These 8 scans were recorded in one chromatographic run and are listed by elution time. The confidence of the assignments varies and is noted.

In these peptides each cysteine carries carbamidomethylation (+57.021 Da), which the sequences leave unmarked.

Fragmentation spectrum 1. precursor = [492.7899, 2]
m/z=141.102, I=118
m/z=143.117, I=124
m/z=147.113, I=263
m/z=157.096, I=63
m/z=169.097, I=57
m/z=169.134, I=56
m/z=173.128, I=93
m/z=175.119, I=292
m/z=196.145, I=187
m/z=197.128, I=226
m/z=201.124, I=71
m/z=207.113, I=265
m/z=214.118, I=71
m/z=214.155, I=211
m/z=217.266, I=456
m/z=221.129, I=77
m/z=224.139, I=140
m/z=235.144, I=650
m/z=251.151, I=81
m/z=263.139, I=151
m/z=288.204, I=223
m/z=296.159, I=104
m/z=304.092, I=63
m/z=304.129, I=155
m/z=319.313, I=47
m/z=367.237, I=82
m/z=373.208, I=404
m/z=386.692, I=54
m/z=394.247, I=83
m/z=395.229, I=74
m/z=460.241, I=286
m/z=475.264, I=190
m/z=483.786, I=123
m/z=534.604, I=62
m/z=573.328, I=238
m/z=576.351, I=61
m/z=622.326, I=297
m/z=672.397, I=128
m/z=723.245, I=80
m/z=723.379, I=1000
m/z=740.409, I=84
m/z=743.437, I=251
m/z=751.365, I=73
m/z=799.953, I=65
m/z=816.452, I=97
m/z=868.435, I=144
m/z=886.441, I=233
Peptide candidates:
* QLAVISPEK (99%)
PTMs: none
Calculated mass: 983.5651 Da
Precursor error: +0.1 ppm
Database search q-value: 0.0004
Order not shown by the fragments: Q1-L2, P7-E8
Identified fragments:
ion	m/z
y1	147.11
y3	373.21
y4	460.24
y5	573.33
y6	672.40
y7	743.44
b2-H2O	224.14
b3-NH3	296.16
b4-H2O	394.25
b4-NH3	395.23
a2	214.16
precursor-H2O++	483.79

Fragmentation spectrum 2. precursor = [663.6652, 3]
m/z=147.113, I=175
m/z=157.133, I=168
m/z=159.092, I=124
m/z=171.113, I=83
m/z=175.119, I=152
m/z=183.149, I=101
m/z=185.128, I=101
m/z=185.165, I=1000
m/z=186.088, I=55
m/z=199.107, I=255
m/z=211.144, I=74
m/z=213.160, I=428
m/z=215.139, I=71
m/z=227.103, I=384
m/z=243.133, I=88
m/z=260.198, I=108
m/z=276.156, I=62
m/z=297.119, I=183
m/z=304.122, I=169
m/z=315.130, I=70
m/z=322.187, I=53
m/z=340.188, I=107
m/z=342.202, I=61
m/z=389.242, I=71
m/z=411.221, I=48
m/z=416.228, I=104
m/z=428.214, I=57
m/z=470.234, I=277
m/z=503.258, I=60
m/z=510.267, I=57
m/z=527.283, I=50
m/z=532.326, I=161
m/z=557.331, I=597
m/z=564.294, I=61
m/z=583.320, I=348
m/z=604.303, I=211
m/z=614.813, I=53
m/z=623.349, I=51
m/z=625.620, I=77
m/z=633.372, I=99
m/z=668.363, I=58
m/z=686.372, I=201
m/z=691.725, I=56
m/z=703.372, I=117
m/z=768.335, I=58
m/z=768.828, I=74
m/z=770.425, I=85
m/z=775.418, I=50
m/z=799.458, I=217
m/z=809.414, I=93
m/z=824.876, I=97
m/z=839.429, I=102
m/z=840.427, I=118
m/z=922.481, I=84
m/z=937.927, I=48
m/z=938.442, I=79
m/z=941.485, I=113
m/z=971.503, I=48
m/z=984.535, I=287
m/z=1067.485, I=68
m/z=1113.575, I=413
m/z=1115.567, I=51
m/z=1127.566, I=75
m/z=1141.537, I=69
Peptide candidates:
* RTPDLPEEEFEKEEIK (90%)
PTMs: none
Calculated mass: 1987.9739 Da
Precursor error: -0.0 ppm
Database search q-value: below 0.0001
Order not shown by the fragments: R1-D4, P6-E7, E11-E13
Identified fragments:
ion	m/z
y1	147.11
y2	260.20
y3	389.24
y6	775.42
y7	922.48
b4	470.23
b5	583.32
b7	809.41
b8	938.44
b9	1067.49
Further peaks fit a co-eluting peptide: IPEIDSSDMSAHVTSPSGR, charge 3, m/z 662.65; its peaks: y1 175.12, b2 211.14, b3 340.19, y4 416.23, y5 503.26, y6 604.30, y7 703.37, y8 840.43

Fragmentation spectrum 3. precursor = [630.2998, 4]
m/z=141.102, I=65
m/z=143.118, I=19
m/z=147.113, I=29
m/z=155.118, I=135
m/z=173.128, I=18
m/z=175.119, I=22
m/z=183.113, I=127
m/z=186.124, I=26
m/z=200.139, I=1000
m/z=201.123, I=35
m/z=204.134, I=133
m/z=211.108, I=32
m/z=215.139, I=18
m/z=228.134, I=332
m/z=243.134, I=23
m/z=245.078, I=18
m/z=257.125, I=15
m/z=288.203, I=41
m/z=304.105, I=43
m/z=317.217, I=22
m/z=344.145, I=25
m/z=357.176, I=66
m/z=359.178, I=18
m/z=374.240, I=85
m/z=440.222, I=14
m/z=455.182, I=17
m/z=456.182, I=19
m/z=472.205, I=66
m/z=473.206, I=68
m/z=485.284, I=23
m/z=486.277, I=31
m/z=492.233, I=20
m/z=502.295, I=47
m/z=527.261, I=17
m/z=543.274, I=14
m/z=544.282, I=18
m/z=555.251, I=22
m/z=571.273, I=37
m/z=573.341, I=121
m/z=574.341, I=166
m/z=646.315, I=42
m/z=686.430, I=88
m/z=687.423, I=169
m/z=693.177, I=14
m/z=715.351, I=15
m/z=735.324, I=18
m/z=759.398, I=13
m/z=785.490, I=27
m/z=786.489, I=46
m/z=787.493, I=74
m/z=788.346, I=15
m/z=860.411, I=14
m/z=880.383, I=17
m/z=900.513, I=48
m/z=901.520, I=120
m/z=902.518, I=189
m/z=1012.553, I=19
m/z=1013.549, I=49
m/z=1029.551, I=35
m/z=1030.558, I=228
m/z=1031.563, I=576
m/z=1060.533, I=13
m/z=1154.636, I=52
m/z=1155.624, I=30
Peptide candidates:
* RGFMQDAYDGRDYLALNEDLR (45%)
* RGFMQDAYDGRDYIALNEDLR (45%)
Identified fragments, taking the likeliest candidate:
ion	m/z
y1	175.12
y2	288.20
y5	646.32
y6	759.40
b6	735.32
Further peaks fit a co-eluting peptide: NIEDVIAQGIGK, charge 2, m/z 628.85; its peaks: y1 147.11, y2 204.13, b2 228.13, y3 317.22, b3 357.18, y4 374.24, b4 472.21, y5 502.30, b5 571.27, y8 785.49, y9 900.51, y10 1029.55

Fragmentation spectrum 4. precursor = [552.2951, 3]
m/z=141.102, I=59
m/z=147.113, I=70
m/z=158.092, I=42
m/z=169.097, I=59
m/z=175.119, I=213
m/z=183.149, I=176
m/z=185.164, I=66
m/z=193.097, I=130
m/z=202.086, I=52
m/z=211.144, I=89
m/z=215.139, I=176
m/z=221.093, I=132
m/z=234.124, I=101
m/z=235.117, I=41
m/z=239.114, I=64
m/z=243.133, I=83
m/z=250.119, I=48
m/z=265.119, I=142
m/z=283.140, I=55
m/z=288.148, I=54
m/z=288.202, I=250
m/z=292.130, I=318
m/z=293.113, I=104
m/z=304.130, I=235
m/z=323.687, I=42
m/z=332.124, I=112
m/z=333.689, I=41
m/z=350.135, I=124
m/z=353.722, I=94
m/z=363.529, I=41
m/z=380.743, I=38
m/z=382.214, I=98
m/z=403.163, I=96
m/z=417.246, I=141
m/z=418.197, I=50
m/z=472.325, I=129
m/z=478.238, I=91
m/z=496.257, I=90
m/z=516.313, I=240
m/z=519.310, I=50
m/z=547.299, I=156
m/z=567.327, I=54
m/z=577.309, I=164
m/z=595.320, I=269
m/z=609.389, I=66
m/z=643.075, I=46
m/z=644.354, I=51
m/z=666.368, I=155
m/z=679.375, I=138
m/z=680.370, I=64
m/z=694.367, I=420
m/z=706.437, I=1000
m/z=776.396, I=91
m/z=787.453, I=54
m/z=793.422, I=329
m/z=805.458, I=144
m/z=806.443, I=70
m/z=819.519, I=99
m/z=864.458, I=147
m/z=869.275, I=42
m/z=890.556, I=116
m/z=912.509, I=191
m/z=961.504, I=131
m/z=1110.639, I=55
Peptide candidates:
* GRYGLFPANYVELR (99%)
PTMs: none
Calculated mass: 1653.8627 Da
Precursor error: +0.4 ppm
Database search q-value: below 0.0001
Order not shown by the fragments: G1-L5
Identified fragments:
ion	m/z
y1	175.12
y2	288.20
y3	417.25
y4	516.31
y5	679.38
y6	793.42
y7	864.46
y8	961.50
b5	547.30
b6	694.37
y1-NH3	158.09
y6-NH3	776.40
a6	666.37
internal-PAN	283.14

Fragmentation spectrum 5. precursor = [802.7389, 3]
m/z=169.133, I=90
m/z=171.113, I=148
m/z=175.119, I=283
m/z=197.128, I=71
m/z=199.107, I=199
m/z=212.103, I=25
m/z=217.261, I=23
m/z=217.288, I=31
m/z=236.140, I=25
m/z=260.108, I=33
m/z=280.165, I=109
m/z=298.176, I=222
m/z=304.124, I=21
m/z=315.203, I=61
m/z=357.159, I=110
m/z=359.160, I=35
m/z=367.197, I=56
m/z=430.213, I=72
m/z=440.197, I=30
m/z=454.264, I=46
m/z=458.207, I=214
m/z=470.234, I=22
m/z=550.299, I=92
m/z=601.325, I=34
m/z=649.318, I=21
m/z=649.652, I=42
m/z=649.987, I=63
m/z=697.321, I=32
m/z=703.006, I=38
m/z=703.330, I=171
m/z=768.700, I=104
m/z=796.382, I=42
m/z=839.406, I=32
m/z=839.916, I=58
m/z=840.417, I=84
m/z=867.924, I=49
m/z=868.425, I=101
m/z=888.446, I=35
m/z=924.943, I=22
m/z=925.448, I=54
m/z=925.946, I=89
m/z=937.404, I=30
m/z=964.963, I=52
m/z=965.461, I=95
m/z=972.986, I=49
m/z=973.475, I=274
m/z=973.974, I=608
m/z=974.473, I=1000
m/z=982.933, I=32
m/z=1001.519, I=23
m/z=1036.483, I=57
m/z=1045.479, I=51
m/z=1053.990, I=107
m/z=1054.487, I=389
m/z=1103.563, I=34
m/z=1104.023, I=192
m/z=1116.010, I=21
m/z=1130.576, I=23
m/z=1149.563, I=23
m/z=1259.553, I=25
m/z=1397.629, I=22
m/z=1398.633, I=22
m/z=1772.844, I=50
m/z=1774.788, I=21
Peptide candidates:
* NEQAAHSAQVIQQLEDQLQQK (90%)
PTMs: none
Calculated mass: 2405.1935 Da
Precursor error: +0.6 ppm
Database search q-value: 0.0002
Order not shown by the fragments: N1-Q9, E15-K21
Identified fragments:
ion	m/z
y7	888.45
y8	1001.52
b9	937.40
b10	1036.48
b11	1149.56

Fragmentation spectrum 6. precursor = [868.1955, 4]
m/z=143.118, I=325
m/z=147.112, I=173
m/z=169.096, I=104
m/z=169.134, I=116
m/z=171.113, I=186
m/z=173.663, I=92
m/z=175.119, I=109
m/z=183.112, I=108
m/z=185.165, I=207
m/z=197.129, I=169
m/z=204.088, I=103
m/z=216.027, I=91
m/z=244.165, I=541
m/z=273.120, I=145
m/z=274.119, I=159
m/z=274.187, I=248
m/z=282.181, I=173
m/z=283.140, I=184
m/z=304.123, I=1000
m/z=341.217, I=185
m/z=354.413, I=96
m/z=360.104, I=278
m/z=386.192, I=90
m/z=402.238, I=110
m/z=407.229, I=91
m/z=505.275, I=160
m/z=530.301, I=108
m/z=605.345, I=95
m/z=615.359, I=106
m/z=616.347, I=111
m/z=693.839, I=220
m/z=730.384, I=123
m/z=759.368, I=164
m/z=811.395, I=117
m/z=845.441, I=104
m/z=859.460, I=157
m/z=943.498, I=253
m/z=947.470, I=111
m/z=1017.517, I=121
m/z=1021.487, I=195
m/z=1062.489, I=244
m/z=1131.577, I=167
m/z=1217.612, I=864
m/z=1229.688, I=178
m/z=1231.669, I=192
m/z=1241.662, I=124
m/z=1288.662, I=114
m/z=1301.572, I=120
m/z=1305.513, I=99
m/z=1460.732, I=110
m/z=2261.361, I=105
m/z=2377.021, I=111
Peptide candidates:
* VIQAQTAFSANPANPAILSEASAPVSQDGNLYPK (90%)
PTMs: none
Calculated mass: 3468.7525 Da
Precursor error: +0.1 ppm
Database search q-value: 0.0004
Order not shown by the fragments: V1-Q3, A4-F8, S9-A10, P12-S22, P24-V25, S26-L31
Identified fragments:
ion	m/z
y1	147.11
y2	244.17
y3	407.23
y9	1021.49
y11	1217.61
y12	1288.66
b3	341.22
b8	859.46
b10	1017.52
b11	1131.58
a2	185.17
internal-SAN	273.12
internal-PAI	282.18
internal-ANP	283.14

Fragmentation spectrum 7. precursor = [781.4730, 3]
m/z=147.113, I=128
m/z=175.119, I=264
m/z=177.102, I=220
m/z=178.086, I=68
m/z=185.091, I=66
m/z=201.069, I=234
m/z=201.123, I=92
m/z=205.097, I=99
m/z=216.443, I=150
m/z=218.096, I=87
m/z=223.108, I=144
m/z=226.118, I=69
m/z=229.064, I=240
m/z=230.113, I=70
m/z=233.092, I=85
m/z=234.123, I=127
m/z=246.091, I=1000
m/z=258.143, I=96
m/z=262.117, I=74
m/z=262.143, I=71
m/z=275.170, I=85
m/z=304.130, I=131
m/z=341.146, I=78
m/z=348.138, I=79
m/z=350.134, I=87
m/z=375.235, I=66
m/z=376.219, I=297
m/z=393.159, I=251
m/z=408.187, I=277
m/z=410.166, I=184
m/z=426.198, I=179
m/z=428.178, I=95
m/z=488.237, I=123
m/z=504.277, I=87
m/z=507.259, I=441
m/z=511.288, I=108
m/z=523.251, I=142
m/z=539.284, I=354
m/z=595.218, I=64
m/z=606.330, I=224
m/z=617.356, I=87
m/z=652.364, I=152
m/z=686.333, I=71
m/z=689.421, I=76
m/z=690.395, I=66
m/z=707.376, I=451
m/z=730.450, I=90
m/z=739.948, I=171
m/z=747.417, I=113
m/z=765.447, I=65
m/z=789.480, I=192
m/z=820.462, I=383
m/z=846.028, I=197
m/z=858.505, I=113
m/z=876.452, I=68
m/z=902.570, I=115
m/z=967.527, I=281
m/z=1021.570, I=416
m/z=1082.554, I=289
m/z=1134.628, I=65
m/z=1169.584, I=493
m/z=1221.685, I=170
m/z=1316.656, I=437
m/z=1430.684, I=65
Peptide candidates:
* (pyro)-QLGSGLLLVTGPLSLNRVPLRR (90%)
PTMs: cyclisation to pyroglutamate on the N-terminus
Calculated mass: 2341.3958 Da
Precursor error: +0.6 ppm
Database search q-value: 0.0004
Order not shown by the fragments: Q1-G5, G11-R21
Identified fragments:
ion	m/z
y1	175.12
y12++	689.42
y13++	739.95
y14++	789.48
y15++	846.03
y16++	902.57
b5	426.20
b6	539.28
b7	652.36
b8	765.45
b5-H2O	408.19
a6	511.29
Further peaks fit a co-eluting peptide: MNFSDFLTVMTQK, charge 2, m/z 781.37; its peaks: y1 147.11, b2 246.09, y2 275.17, y3 376.22, b3 393.16, y4 507.26, b5 595.22, y5 606.33, y6 707.38, y7 820.46, y8 967.53, y9 1082.55, y10 1169.58, y11 1316.66

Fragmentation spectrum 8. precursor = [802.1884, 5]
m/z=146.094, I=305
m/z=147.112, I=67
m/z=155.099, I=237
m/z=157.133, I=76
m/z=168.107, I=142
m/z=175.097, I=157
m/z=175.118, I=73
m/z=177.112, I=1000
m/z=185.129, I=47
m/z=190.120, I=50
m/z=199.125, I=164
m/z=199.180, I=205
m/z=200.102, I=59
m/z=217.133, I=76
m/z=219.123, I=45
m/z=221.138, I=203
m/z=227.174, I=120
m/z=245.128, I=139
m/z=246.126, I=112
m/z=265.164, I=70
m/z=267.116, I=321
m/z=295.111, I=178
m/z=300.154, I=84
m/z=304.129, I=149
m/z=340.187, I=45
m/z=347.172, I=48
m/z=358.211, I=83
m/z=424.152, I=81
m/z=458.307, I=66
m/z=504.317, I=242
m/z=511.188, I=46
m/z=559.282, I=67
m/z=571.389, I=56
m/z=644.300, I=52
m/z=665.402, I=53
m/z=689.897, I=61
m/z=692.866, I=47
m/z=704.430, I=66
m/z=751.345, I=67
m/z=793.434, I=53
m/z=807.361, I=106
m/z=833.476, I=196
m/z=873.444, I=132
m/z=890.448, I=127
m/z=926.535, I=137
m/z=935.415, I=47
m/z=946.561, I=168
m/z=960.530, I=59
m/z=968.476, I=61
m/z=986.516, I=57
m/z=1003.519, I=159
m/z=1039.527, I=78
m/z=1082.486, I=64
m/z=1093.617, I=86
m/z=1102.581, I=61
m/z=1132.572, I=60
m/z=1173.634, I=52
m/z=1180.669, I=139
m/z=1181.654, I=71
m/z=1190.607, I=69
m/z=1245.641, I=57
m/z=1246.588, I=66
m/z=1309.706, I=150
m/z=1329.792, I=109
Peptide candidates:
* AAFNSGKVDIVAINDPFIDLHYMVYMFQYDSTHGK (90%)
PTMs: none
Calculated mass: 4005.9070 Da
Precursor error: -0.3 ppm
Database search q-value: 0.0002
Order not shown by the fragments: A1-D9, I13-D15, P16-M26, D30-G34
Identified fragments:
ion	m/z
y1	147.11
y6	644.30
y7	807.36
y8	935.42
y9	1082.49
y20++	1246.59
b9	890.45
b10	1003.52
b11	1102.58
b12	1173.63

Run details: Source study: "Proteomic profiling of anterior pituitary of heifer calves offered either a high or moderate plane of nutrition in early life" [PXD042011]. Organism(s): Bos taurus. Frozen pituitary tissue was bead-homogenised and the protein extracted, then digested with the PreOmics iST kit. Label-free LC-MS/MS used an M-Class UPLC coupled to a Q Exactive HF-X in random order. Proteins were quantified with MaxQuant. Conditions of this sample: material: anterior pituitary; time: 21 weeks of age. Digestion protease: trypsin. Fragmentation method: HCD.